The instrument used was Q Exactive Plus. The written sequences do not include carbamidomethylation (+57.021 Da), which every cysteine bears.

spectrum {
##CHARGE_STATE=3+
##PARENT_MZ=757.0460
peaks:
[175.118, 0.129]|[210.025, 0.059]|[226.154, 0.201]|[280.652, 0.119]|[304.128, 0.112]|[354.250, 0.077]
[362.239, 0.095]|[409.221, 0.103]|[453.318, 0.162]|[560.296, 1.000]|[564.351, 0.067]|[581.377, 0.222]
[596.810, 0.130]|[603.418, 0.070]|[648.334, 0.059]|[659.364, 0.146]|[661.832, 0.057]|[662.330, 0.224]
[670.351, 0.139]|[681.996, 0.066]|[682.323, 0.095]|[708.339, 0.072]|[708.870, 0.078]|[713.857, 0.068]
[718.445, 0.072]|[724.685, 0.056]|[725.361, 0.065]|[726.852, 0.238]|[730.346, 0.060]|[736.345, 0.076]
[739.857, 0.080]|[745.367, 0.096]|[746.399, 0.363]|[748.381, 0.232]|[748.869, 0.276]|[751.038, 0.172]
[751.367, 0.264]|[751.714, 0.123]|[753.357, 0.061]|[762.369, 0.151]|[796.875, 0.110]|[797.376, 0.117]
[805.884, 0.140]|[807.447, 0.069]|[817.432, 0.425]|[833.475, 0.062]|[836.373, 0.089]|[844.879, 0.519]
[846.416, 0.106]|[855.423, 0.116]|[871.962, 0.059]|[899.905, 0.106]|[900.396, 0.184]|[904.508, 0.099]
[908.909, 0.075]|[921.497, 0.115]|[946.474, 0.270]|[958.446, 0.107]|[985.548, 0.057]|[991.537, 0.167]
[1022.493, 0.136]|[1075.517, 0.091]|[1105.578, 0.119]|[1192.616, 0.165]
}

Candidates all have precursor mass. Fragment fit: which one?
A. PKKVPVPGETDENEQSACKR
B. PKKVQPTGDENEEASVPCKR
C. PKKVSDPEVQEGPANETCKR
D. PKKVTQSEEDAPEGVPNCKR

It is B, PKKVQPTGDENEEASVPCKR. Per candidate, the matched b and y ions number 7 for A, 22 for B, 7 for C and 8 for D.

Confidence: 99%
Fragment matches: y1+ 175.118 | y4+ 560.296 | y4++ 280.652 | y5+ 659.364 | y6+ 746.399 | y7+ 817.432 | y7++ 409.221 | y8+ 946.474 | y9+ 1075.517 | y15++ 844.879 | y16++ 908.909 | y17++ 958.446 | y18++ 1022.493 | y18+++ 681.996 | y19+++ 724.685 | b2+ 226.154 | b3+ 354.250 | b4+ 453.318 | b5+ 581.377 | b12++ 662.330 | b13++ 726.852 | b14++ 762.369 | b15++ 805.884 | b16++ 855.423 | y15-NH3++ 836.373 | y16-H2O++ 899.905 | y16-NH3++ 900.396 | b5-NH3+ 564.351 | b14-H2O++ 753.357 | b15-H2O++ 796.875 | b15-NH3++ 797.376 | b16-H2O++ 846.416 | p-H2O+++ 751.038 | p-NH3+++ 751.367 | y18+++ 13C 682.323